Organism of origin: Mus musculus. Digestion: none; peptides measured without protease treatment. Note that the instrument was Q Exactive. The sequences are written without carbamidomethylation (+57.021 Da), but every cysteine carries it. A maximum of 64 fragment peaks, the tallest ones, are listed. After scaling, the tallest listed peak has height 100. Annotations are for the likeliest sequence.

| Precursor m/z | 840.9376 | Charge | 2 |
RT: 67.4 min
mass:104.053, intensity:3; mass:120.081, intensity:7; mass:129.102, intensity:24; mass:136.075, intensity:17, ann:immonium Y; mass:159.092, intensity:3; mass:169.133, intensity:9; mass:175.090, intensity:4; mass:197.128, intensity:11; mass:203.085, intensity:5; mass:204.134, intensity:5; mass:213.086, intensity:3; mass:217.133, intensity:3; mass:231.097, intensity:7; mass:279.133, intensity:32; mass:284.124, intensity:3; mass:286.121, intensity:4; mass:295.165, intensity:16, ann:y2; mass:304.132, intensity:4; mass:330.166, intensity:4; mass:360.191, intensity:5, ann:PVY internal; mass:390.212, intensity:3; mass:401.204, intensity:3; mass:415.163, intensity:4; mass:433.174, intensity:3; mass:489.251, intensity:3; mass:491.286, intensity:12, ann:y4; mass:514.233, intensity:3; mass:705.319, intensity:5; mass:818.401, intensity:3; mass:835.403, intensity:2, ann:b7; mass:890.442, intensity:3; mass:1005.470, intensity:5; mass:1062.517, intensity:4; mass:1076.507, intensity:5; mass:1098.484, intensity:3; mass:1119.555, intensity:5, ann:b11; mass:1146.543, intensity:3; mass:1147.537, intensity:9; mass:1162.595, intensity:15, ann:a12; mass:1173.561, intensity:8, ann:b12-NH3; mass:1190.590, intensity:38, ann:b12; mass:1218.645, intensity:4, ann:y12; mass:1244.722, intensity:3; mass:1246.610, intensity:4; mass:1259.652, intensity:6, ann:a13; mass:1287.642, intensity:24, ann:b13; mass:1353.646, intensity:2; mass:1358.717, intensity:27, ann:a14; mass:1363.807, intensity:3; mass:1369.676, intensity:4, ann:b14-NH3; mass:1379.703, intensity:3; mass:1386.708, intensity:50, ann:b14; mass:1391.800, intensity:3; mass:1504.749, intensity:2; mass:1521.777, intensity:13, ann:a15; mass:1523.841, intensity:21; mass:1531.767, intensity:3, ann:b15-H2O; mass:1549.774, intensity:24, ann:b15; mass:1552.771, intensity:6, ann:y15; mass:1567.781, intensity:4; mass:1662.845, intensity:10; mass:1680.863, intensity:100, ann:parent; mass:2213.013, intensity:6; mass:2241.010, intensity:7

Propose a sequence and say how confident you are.
KGNYSERVGAGAPVYL - very strong
Probably co-isolated: MATEVAADALGEEWKG [z=2] - b2 203.085, y2 204.134, b3 304.132, y3 390.212, b4 433.174, y6 705.319, y7 818.401, y11 1146.543